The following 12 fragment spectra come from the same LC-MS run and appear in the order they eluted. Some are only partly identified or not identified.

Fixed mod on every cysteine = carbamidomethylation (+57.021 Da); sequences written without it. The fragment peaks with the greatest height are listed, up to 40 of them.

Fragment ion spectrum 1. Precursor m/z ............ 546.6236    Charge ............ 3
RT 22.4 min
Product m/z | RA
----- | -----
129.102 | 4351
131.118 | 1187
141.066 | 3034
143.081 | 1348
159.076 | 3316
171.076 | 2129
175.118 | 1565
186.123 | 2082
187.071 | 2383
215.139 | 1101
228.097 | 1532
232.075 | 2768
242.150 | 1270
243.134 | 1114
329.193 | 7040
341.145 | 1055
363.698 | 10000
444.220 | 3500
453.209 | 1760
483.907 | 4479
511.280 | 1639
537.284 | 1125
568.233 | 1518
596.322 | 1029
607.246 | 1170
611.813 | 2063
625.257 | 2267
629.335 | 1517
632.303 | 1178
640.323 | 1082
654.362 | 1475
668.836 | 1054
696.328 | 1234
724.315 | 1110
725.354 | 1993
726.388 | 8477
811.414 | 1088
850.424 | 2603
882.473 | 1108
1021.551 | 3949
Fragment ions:
175.12 → y1 +R
596.32 → y6
811.41 → y8 +SQ
1021.55 → y10 +PI
511.28 → y10^2+
654.36 → y13^2+ +TGK
232.08 → b2 +AC
Candidate peptides:
1. ACVTGKPISQGGIHGR (confidence 90%)
Chemical formula: C68H116N24O21S | Neutral mass: 1636.849 Da

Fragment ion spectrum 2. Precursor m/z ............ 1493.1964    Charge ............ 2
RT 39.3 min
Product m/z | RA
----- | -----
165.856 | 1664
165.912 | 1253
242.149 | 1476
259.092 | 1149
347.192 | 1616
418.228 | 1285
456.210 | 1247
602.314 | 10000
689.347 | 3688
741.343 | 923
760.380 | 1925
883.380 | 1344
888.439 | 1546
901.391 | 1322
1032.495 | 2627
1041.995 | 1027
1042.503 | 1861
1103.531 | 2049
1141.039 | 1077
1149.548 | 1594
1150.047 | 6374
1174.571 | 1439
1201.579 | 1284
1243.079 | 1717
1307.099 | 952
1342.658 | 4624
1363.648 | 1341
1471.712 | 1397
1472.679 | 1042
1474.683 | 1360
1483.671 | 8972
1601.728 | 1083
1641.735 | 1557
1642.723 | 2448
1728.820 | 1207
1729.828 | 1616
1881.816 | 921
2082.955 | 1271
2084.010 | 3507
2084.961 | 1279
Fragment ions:
347.19 → y3 +AEK
418.23 → y4 +A
602.31 → y6 +PS
689.35 → y7 +S
760.38 → y8 +A
888.44 → y10 +GA
1032.50 → y12 +GS
1103.53 → y13 +A
1174.57 → y14 +A
1342.66 → y16 +PA
1471.71 → y17 +E
1728.82 → y19 +KE
1042.00 → y23^2+
1149.55 → y26^2+ +GSA
259.09 → b2 +EE
901.39 → b9
1641.74 → b16
1141.04 → y26-NH3^2+
883.38 → b9-H2O
1483.67 → parent-NH3^2+
242.15 → LQ internal
456.21 → PSAAE internal
1042.50 → y23^2+ 13C
1150.05 → y26^2+ 13C
1729.83 → y19 13C
Candidate peptides:
1. EELQAN[+0.9840]GSAPAADKEEPAAAGSGAASPSAAEK picked at isotope +2 (confidence 85%)
Chemical formula: C122H195N35O52 | Taxon: Homo sapiens | Neutral mass: 2984.378 Da (M+2 peak)

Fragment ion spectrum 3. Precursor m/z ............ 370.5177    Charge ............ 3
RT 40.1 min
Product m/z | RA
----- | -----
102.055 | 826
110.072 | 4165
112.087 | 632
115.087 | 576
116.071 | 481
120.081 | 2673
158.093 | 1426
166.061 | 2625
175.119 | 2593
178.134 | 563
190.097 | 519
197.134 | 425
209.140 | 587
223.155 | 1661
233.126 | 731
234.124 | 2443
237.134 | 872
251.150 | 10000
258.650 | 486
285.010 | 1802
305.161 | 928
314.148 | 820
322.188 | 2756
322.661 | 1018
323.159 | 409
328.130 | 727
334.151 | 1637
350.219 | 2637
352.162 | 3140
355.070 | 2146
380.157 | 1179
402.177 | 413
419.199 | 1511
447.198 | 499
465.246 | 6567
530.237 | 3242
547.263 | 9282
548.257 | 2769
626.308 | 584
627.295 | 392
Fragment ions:
175.12 → y1 +R
322.19 → y2 +F
251.15 → b2 +LH
350.22 → b3 +V
465.25 → b4 +D
233.13 → b4^2+
158.09 → y1-NH3
305.16 → y2-NH3
402.18 → y3-NH3
530.24 → y4-H2O
627.30 → y5-H2O
314.15 → y5-H2O^2+
223.16 → a2
209.14 → HV-CO internal
237.13 → HV internal
352.16 → HVD internal
102.06 → imm. E
110.07 → imm. H
112.09 → imm. R-NH3
120.08 → imm. F
Candidate peptides:
1. LHVDPEN[-17.0265]FR (confidence 75%)
Neutral mass: 1108.531 Da

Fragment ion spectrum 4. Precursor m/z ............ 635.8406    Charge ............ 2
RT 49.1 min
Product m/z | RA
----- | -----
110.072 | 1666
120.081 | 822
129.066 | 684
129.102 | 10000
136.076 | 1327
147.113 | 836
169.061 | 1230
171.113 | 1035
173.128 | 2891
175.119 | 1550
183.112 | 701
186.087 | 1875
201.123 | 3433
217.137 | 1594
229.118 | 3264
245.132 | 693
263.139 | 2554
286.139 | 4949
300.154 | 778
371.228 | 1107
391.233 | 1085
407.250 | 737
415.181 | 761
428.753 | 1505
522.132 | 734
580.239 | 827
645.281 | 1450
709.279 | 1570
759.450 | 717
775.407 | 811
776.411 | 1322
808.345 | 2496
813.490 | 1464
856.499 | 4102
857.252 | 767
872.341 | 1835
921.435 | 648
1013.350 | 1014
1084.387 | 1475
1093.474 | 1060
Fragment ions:
175.12 → y1 +R
759.45 → y6
856.50 → y7 +P
428.75 → y7^2+
229.12 → b2 +LD
300.15 → b3 +A
415.18 → b4 +D
201.12 → a2
Candidate peptides:
1. LDADPSLQR[+0.9840]VR (confidence 85%)
Chemical formula: C53H91N17O19 | Taxon: Homo sapiens | Neutral mass: 1269.667 Da

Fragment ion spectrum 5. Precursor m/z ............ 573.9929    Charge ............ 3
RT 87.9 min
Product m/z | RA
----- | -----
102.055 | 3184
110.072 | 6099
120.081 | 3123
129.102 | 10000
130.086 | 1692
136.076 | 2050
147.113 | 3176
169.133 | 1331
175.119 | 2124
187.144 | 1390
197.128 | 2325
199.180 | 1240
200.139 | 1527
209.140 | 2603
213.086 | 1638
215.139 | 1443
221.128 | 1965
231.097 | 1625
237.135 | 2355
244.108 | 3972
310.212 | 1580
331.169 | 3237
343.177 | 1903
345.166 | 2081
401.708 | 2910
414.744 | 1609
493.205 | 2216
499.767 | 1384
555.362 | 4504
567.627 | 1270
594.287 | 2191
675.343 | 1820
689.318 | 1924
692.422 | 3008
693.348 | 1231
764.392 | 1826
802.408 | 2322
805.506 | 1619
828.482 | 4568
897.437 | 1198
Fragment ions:
147.11 → y1 +K
828.48 → y8
414.74 → y8^2+
237.14 → b2 +HV
594.29 → b5 +ELD
693.35 → b6 +V
764.39 → b7 +A
129.10 → y1-H2O
130.09 → y1-NH3
675.34 → b6-H2O
209.14 → a2
102.06 → imm. E
110.07 → imm. H
Candidate peptides:
1. HVELDVAKPDLTAALK (confidence 90%)
Chemical formula: C77H130N20O24 | Taxon: Homo sapiens | Neutral mass: 1718.957 Da

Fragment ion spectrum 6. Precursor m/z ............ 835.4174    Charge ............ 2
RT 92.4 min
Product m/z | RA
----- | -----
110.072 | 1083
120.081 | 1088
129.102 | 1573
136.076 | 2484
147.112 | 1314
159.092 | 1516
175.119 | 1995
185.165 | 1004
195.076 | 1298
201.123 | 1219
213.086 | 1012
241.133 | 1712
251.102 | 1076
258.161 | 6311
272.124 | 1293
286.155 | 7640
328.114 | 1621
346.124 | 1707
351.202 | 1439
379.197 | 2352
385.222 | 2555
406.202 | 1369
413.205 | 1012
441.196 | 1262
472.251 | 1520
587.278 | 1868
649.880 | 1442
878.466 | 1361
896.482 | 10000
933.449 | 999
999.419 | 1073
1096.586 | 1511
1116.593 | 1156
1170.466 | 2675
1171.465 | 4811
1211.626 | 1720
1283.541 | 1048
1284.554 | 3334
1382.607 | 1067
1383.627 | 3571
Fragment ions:
147.11 → y1 +K
472.25 → y4 +THS
587.28 → y5 +D
896.48 → y8 +PLV
1211.63 → y11 +DSL
346.12 → b3 +ETN[+0.9840]
129.10 → y1-H2O
878.47 → y8-H2O
213.09 → b2-H2O
328.11 → b3-H2O
441.20 → b4-H2O
413.21 → DSLP internal
110.07 → imm. H
Candidate peptides:
1. ETN[+0.9840]LDSLPLVDTHSK (confidence 99%)
Chemical formula: C71H116N18O28 | Taxon: Homo sapiens | Neutral mass: 1668.820 Da

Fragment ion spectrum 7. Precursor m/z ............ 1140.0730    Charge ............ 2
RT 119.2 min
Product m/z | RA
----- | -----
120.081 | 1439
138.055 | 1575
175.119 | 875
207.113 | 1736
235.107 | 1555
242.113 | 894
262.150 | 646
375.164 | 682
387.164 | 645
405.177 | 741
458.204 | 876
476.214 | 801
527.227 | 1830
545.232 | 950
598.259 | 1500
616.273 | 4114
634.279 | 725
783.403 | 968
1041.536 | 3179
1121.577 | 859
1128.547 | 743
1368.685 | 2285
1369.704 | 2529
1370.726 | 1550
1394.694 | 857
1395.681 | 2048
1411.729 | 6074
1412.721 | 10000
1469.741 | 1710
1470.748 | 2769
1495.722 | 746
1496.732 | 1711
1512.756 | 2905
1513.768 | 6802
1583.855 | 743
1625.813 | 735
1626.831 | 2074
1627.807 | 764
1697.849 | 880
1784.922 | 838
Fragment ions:
175.12 → y1 +R
262.15 → y2 +S
783.40 → y7
235.11 → b2 +SF
405.18 → b4-H2O
476.21 → b5-H2O
634.28 → b7-H2O
207.11 → a2
120.08 → imm. F
Candidate peptides:
1. SFSTASAITPSVSRTSFTSVSR picked at isotope +3 (confidence 60%)
Neutral mass: 2278.131 Da (M+3 peak)

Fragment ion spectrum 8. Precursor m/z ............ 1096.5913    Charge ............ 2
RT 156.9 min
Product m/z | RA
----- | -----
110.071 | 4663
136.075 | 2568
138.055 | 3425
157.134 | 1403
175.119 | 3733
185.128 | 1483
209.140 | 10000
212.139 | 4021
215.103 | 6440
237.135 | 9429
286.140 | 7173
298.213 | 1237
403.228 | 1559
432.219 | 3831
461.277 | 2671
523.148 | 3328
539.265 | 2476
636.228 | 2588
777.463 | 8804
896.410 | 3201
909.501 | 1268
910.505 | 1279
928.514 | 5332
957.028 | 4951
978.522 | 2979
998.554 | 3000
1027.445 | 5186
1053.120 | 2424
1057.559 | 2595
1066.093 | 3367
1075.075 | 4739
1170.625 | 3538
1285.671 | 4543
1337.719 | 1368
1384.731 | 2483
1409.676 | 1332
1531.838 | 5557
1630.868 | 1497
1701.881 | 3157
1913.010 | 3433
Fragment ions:
175.12 → y1 +R
403.23 → y3 +EV
928.51 → y8
1057.56 → y9 +E
1170.63 → y10 +L
1285.67 → y11 +D
1384.73 → y12 +V
1630.87 → y14 +VF
1701.88 → y15 +A
237.14 → b2 +HV
910.51 → y8-H2O
209.14 → a2
110.07 → imm. H
Candidate peptides:
1. HVPRAVFVDLEPTVIDEVR picked at isotope +1 (confidence 99%)
Chemical formula: C99H159N27O29 | Neutral mass: 2191.168 Da (M+1 peak)

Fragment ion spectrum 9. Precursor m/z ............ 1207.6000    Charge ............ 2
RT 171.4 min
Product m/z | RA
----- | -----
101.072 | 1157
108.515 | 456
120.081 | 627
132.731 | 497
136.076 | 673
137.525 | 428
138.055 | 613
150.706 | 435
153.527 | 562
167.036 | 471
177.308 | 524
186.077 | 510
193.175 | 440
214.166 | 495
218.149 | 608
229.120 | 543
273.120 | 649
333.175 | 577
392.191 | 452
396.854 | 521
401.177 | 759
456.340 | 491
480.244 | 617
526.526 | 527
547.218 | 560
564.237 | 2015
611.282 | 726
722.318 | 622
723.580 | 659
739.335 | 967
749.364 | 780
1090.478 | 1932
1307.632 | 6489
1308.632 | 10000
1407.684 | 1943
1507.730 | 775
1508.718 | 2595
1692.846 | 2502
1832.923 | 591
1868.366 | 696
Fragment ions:
218.15 → y2 +AK
333.18 → y3 +D
480.24 → y4 +F
611.28 → y5 +M
739.34 → y6 +Q
1407.68 → y12
1508.72 → y13 +T
1692.85 → y15 +AL
273.12 → b3 +GSQ
401.18 → b4 +Q
564.24 → b5 +Y
722.32 → y6-NH3
547.22 → b5-NH3
101.07 → imm. Q
120.08 → imm. F
136.08 → imm. Y
Candidate peptides:
1. GSQQYRALTVPELTQ[+0.9840]QMFDAK picked at isotope +2 (confidence 65%)
2. GSQQYRALTVPELTQQMFDAK picked at isotope +3 (confidence 20%)
A deamidated peptide is hard to tell from a heavier isotope of the unmodified one.
Neutral mass: 2413.185 Da (M+2 peak)

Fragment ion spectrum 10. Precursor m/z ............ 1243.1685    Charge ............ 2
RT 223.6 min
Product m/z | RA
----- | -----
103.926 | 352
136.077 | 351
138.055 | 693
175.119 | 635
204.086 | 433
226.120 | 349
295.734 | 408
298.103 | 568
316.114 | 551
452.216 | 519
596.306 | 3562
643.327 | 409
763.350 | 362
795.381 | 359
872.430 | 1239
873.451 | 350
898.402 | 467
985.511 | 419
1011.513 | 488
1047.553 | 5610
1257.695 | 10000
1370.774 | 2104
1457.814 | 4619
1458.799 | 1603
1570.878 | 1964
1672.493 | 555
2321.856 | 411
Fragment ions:
175.12 → y1 +R
1047.55 → y9
1257.70 → y11 +PL
1370.77 → y12 +L
1457.81 → y13 +S
1570.88 → y14 +I
985.51 → b18^2+
298.10 → EGE-H2O internal
316.11 → EGE internal
Candidate peptides:
1. LLEGEESRISLPLPNFSSLNLR picked at isotope +1 (confidence 90%)
Chemical formula: C110H182N30O35 | Taxon: Homo sapiens | Neutral mass: 2484.322 Da (M+1 peak)

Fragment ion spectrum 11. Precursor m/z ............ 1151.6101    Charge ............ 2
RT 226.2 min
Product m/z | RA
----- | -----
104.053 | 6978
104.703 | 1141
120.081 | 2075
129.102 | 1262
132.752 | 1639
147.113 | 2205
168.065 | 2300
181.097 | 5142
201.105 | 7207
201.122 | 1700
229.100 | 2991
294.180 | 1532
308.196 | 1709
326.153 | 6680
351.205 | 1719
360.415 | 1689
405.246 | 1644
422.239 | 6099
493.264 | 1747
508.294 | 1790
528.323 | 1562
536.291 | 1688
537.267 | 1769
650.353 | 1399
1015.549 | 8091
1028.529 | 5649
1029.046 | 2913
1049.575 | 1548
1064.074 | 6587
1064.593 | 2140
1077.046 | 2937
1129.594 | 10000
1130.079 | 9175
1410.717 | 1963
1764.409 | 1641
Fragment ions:
147.11 → y1 +K
294.18 → y2 +F
351.21 → y3 +G
422.24 → y4 +A
537.27 → y5 +N[+0.9840]
650.35 → y6 +L
1049.58 → y11
1410.72 → y14 +VDF
229.10 → b2 +MP
326.15 → b3 +P
536.29 → b5 +PL
129.10 → y1-H2O
201.11 → a2
508.29 → a5
308.20 → PPL internal
104.05 → imm. M
120.08 → imm. F
Candidate peptides:
1. MPPPLPTRVDFSLAGALN[+0.9840]AGFK picked at isotope +2 (confidence 70%)
Neutral mass: 2301.206 Da (M+2 peak)

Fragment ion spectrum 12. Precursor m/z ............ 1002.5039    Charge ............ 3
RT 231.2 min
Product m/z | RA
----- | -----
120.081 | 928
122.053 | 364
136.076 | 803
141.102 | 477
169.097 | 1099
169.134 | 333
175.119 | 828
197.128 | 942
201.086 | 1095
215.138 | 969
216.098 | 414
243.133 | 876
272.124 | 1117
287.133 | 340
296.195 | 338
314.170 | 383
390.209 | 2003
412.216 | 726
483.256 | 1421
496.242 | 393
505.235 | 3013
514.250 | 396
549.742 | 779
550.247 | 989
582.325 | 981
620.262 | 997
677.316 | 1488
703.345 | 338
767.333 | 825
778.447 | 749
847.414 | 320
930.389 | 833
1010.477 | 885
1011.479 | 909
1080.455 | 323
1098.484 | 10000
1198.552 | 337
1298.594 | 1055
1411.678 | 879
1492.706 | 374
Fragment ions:
175.12 → y1 +R
390.21 → y3 +SQ
505.24 → y4 +D
620.26 → y5 +N[+0.9840]
767.33 → y6 +F
930.39 → y7 +Y
1098.48 → y9 +PA
549.74 → y9^2+
1298.59 → y11 +TV
1411.68 → y12 +I
1080.46 → y9-H2O
141.10 → PA-CO internal
169.10 → PA internal
169.13 → PV-CO internal
197.13 → PV internal
201.09 → AE internal
215.14 → IT internal
216.10 → SQ internal
272.12 → AEA internal
120.08 → imm. F
136.08 → imm. Y
550.25 → y9^2+ 13C
Candidate peptides:
1. ETAEAYLGQPVKHAVITVPAYFN[+0.9840]DSQR (confidence 90%)
Chemical formula: C135H205N35O43 | Taxon: Homo sapiens | Neutral mass: 3004.490 Da

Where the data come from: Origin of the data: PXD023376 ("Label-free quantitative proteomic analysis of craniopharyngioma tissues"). The specimen is from Homo sapiens. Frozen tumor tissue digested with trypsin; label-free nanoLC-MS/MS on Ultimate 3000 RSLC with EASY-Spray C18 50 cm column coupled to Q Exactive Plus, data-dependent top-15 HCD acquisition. Sample details: material: tumor tissue; clinical group: adamantinomatous craniopharyngioma. The digesting enzyme was trypsin. Precursors were fragmented using HCD; instrument: Q Exactive Plus.